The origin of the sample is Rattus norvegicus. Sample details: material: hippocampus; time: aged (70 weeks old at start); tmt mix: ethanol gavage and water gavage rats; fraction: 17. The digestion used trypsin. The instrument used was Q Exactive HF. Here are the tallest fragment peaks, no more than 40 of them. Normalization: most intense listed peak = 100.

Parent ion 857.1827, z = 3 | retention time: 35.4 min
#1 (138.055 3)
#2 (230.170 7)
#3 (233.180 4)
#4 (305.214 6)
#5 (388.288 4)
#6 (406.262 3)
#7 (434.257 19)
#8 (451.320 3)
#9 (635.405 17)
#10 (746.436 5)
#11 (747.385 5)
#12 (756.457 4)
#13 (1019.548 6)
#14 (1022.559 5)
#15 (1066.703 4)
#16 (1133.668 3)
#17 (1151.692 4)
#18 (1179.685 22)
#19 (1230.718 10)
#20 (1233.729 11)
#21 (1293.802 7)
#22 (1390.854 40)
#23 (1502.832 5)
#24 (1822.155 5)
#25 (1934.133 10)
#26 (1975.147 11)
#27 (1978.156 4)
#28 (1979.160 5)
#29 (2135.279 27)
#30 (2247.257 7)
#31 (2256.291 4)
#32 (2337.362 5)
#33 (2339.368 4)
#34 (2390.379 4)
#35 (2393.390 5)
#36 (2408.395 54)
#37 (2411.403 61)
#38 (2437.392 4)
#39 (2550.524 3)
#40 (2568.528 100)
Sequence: [TMTpro]-EPSEK[TMTpro]PPEK[TMTpro]PSK[TMTpro], 0.99
Theoretical neutral mass: 2568.5269 Da; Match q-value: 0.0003; Precursor neutral mass: 2568.526 Da; Residues whose order the peaks leave open: P2-E4, P7-E8, P10-S11
Fragment assignments:
305.214	tag ion
406.262	a1
434.257	b1
451.320	y1
635.405	y3
746.436	int(PSEK[TMTpro])
747.385	b4
756.457	int(EK[TMTpro]PP)
1151.692	a5
1179.685	b5
1293.802	y6
1390.854	y7
1502.832	b8